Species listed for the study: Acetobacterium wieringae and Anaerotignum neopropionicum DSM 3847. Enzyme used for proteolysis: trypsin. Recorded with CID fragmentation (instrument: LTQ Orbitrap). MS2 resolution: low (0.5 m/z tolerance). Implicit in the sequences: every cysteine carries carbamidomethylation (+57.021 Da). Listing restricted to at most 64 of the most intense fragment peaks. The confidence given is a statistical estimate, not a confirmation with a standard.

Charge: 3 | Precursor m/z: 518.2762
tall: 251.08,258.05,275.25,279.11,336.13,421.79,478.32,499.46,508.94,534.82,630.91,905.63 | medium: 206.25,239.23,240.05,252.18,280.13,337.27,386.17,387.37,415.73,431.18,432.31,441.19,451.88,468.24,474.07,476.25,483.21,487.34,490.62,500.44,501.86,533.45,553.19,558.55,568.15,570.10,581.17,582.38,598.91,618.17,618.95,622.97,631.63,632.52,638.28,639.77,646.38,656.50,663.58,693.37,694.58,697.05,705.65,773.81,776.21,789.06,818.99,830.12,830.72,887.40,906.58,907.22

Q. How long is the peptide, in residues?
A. Length: 13 residues.

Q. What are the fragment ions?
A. 275.25 y2 +QK, 421.79 y7++, 478.32 y8++ +L, 534.82 y9++ +I, 598.91 y10++ +Q, 656.50 y11++ +D, 508.94 b9++, 639.77 b11++ +FD, 468.24 b4-NH3, 693.37 b6-H2O, 415.73 b7-H2O++, 630.91 b11-H2O++

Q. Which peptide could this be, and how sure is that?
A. QLDQILHPAFDQK
Confidence in the match: 0.99